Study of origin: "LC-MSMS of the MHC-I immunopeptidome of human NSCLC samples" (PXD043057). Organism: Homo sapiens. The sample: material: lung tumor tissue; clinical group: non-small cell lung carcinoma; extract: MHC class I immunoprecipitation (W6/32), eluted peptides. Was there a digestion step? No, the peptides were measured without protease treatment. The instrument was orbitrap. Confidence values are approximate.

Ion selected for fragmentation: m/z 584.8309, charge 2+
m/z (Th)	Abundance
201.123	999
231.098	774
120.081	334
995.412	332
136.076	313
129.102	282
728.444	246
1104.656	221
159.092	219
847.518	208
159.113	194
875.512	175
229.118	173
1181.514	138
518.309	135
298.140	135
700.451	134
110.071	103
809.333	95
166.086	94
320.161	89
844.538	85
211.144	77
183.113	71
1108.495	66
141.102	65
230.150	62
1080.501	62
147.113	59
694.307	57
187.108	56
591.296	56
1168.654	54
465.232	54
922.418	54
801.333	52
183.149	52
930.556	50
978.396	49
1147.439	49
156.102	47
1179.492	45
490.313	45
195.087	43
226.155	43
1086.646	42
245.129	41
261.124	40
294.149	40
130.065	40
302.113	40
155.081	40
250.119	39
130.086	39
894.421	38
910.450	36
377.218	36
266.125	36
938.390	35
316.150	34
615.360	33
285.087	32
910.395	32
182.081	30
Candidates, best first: {"RTIFPLFM(ox)K": "90%"}
Modifications: oxidation on M8 | Molecular formula: C56H89N13O12S | Theoretical neutral mass: 1167.6474 Da | Explained intensity: 25% | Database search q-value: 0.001 | From protein: Beta-catenin-like protein 1 (CTNNBL1, Q8WYA6) | Organism: Homo sapiens | Observed mass: 1167.647 Da | Residues the ladder does not order: R1-F4
Fragment matches: imm. F = 120.081, y1-H2O = 129.102, y1-NH3 = 130.086, y1 = 147.113, y2-CH4SO = 230.150, y2 = 294.149, y3-CH4SO = 377.218, a4 = 490.313, b4 = 518.309, b5 = 615.360, a6 = 700.451, b6 = 728.444, a7 = 847.518, b7 = 875.512, prec = 1168.654